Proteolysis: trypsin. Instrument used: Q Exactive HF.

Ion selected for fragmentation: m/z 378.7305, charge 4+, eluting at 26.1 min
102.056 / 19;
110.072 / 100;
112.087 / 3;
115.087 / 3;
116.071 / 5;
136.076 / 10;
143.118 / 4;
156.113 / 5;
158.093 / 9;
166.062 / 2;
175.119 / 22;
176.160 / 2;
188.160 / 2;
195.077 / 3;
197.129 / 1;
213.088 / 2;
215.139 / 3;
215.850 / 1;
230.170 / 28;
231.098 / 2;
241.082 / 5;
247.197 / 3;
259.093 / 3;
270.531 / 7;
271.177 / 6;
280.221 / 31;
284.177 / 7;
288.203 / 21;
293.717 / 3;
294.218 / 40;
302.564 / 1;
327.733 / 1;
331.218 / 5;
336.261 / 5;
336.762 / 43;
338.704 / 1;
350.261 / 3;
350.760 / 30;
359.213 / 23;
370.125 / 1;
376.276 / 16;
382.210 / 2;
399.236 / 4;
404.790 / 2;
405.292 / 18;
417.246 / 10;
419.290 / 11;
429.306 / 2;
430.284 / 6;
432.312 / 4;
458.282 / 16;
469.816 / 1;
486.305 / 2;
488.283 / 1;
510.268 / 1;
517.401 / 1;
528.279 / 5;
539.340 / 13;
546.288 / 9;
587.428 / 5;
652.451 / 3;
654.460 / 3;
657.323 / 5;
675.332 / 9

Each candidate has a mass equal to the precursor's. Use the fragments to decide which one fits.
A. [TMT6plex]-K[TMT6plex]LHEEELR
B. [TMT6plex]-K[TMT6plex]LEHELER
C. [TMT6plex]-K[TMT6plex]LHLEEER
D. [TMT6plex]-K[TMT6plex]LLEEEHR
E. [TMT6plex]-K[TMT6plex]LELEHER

[TMT6plex]-K[TMT6plex]LHEEELR, candidate A. Matched ions (b and y): 9 for A, 6 for B, 6 for C, 4 for D and 4 for E.

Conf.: 99%
What each peak is: 110.072: immonium H; 294.218: b1++; 350.760: b2++; 230.170: cleaved tag; 175.119: y1; 288.203: y2; 102.056: immonium E; 419.290: b3++; 417.246: y3; 158.093: y1-NH3; 546.288: y4; 675.332: y5; 271.177: y2-NH3; 528.279: y4-H2O; 587.428: b1; 241.082: int EE-H2O; 657.323: y5-H2O; 399.236: y3-H2O; 259.093: int EE; 112.087: immonium R-NH3; 231.098: int EE-CO